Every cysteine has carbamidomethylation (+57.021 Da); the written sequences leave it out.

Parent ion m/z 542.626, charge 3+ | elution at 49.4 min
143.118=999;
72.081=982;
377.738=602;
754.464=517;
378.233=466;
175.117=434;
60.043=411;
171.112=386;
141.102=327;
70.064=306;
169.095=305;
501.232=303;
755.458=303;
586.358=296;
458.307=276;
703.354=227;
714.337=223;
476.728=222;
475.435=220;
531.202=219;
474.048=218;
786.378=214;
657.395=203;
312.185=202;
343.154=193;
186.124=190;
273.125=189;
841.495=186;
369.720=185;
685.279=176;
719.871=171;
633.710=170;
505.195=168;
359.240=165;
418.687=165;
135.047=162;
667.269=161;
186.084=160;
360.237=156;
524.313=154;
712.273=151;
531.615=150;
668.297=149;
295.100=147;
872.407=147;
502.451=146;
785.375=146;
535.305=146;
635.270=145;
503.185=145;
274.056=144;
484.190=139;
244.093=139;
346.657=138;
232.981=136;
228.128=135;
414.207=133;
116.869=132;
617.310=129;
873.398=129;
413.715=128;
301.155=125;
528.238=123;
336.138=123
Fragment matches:
a2 143.118
imm V 72.081
y7 2+ 377.738
y7 754.464
y1 175.117
imm S 60.043
b2 171.112
int PA-CO 141.102
imm P 70.064
int PA 169.095
b5 501.232
y5 586.358
y4 458.307
b7 714.337
y6 657.395
y8 841.495
y14-NH3 2+ 719.871
y3 359.240
b9 872.407
b8 785.375
int NE 244.093
Candidates, best first:
#1 AVSNEVNASPAQVALR (confident, 99%)
Mods: none
Elemental formula: C68H116N22O24
Monoisotopic mass: 1624.8533 Da
Intensity explained: 50%
Protein: Aldo/keto reductase (HFX_1006, I3R3B4)
Location: 270-285
Observed mass: 1624.856 Da
Order not shown by the fragments: A1-V2, S3-E5, V6-N7, A14-L15

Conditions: The origin of the sample is Haloferax mediterranei ATCC 33500. Sample details: strain: R-4 (ATCC 33500); material: membrane fraction (detergent micelles); genotype: wild type; treatment: anaerobic with 50 mM nitrate (denitrifying); time: 6 days anaerobic incubation; medium: 20% salt water with 0.5% yeast extract; extract: Triton X-100 solubilised membrane proteins; method: reversed-phase peptide LC, positive ESI QTOF, Auto MS/MS. Cleavage enzyme: trypsin. Fragmentation = CID.